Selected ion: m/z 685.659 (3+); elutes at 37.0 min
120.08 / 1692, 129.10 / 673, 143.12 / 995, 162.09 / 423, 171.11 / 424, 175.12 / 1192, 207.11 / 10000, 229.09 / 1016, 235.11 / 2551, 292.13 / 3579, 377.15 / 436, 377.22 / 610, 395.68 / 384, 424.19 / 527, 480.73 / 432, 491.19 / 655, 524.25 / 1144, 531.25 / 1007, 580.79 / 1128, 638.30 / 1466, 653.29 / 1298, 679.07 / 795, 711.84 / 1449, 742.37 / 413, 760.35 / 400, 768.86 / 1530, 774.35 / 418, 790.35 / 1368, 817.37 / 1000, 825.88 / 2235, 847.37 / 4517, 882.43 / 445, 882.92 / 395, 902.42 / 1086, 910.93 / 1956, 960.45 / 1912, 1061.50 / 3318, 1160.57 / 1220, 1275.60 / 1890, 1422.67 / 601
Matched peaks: 175.12 (y1 +R); 524.25 (y4 +SFD); 653.29 (y5 +E); 790.35 (y6 +H); 395.68 (y6++); 847.37 (y7 +G); 424.19 (y7++); 960.45 (y8 +L); 480.73 (y8++); 1061.50 (y9 +T); 531.25 (y9++); 1160.57 (y10 +V); 580.79 (y10++); 1275.60 (y11 +D); 638.30 (y11++); 1422.67 (y12 +F); 711.84 (y12++); 768.86 (y13++ +N); 825.88 (y14++ +N); 910.93 (y16++ +GL); 235.11 (b2 +SF); 292.13 (b3 +G); 817.37 (y14-NH3++); 902.42 (y16-NH3++); 207.11 (a2); 143.12 (internal-GL-CO); 171.11 (internal-GL); 229.09 (internal-NN); 377.15 (internal-NFD); 491.19 (internal-NNFD); 120.08 (immonium F)
Candidate: SFGLNNFDVTLGHESFDR (99%)
Modified residues: none
Formula: C91H131N25O30
Intensity explained: 92%
Bond coverage: 14 of 17
Protein match: TonB-dependent receptor plug (Celly_0671, F0RBA3)
Taxon: Cellulophaga lytica
Precursor neutral mass: 2053.955 Da
Order not fixed by the main ion series: S1-F2, S15-D17

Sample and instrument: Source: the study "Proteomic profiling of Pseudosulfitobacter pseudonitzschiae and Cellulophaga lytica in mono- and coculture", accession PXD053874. Species listed for the study: Cellulophaga lytica and Pseudosulfitobacter pseudonitzschiae. Proteins were proteolysed with trypsin. Acquisition: HCD on Orbitrap Exploris 480.